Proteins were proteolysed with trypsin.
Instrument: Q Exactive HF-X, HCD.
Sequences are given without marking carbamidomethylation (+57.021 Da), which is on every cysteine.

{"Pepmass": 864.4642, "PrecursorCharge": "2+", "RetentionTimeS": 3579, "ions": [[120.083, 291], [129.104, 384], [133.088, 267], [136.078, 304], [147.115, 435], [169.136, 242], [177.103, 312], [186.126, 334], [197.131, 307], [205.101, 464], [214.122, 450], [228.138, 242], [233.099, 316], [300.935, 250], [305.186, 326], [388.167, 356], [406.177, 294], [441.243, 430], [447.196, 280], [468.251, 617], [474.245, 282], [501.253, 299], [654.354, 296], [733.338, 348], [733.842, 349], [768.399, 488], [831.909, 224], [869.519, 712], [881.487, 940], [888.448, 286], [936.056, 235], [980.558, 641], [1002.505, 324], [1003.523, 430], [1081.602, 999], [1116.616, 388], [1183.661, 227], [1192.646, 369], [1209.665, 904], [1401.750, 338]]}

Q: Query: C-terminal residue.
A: Lysine, i.e. K.

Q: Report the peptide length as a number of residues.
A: Peptide length = 16 residues.

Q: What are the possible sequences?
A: GFNSLQTVLNSVYGTK 99%

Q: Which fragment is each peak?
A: F immonium at 120.083, y1-H2O at 129.104, Y immonium at 136.078, y1 at 147.115, a2 at 177.103, b2 at 205.101, LN internal at 228.138, y3 at 305.186, b4-H2O at 388.167, b4 at 406.177, y8++ at 441.243, y4 at 468.251, b5-H2O at 501.253, y6 at 654.354, y7 at 768.399, y8 at 881.487, y9 at 980.558, y10 at 1081.602, y11-NH3 at 1192.646, y11 at 1209.665

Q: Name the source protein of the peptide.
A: Ribonuclease BN (CKN69_01190, A0A7Z8G6X6, Carnobacterium divergens), residues 120 to 135 (shared; other genes: 1).